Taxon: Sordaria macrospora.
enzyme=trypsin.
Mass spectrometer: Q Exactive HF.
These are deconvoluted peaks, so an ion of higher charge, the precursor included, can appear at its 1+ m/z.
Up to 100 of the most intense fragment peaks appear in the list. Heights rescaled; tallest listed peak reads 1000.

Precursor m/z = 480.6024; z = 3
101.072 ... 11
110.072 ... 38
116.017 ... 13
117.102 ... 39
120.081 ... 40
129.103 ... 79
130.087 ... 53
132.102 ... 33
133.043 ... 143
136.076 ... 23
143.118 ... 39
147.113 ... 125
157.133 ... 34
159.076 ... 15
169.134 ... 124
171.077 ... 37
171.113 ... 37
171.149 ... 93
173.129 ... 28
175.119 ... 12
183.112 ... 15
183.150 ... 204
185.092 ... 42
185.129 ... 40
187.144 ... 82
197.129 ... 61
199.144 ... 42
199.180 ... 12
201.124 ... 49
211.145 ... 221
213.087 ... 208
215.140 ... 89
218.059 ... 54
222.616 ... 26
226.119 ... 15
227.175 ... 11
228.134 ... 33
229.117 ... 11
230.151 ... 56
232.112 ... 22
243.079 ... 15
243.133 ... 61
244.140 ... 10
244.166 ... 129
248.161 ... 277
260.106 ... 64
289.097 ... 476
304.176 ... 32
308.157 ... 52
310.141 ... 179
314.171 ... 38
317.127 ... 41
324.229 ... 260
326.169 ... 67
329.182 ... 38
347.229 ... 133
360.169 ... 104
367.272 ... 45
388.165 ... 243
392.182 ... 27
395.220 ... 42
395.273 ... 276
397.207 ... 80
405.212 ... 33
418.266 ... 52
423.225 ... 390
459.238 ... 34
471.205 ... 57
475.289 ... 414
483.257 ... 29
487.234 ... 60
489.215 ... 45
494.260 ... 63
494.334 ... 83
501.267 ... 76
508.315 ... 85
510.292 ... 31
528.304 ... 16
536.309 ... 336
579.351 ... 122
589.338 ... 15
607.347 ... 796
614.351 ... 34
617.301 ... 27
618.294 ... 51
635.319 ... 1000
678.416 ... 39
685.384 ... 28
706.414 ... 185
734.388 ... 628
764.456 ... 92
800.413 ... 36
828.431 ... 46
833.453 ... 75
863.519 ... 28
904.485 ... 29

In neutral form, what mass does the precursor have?
That works out to 1438.785 Da: (m/z − 1.00728) × 3.

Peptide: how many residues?
Peptide length = 14 residues.

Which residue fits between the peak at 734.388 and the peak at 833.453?
That is a gap of 99.065, so it matches valine (V) (residue mass 99.068).

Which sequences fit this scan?
PDPILAVVC[+57.0215]GAVTK [99%]

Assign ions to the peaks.
635.319: y6, 607.347: b6, 734.388: y7, 289.097: int. C[+57.0215]GA, 475.289: y5, 423.225: b4, 536.309: b5, 248.161: y2, 324.229: int. PIL, 388.165: int. VC[+57.0215]GA, 211.145: int. PI, 213.087: b2, 183.150: int. PI-CO, 706.414: b7, 310.141: b3, 133.043: imm. C(cam), 347.229: y3, 147.113: y1, 579.351: a6, 171.149: int. VV-CO, 508.315: a5, 494.334: int. PILAV, 129.103: y1-H2O, 833.453: y8, 326.169: int. DPI, 260.106: int. VC[+57.0215], 230.151: y2-H2O, 218.059: int. C[+57.0215]G, 130.087: y1-NH3, 418.266: y4, 618.294: y6-NH3, 201.124: y4-NH3++, 199.144: int. VV, 185.092: a2, 317.127: int. VC[+57.0215]G, 185.129: int. LA, 678.416: a7, 143.118: int. AV-CO, 329.182: int. GAVT, 171.113: int. AV, 157.133: int. LA-CO, 228.134: int. GAV, 405.212: b4-H2O, 904.485: y9, 232.112: int. VC[+57.0215]-CO, 589.338: b6-H2O, 199.180: int. IL-CO, 227.175: int. IL

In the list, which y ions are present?
y1, y2, y3, y4, y5, y6, y7, y8 and y9.

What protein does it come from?
Biotin carboxylase (SMACR_09567, A0A8S8ZG96), residues 567 to 580.

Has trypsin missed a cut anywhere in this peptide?
Missed sites: 0.

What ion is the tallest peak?
m/z 635.319 is y6: the last 6 residues (CGAVTK), charge 1+.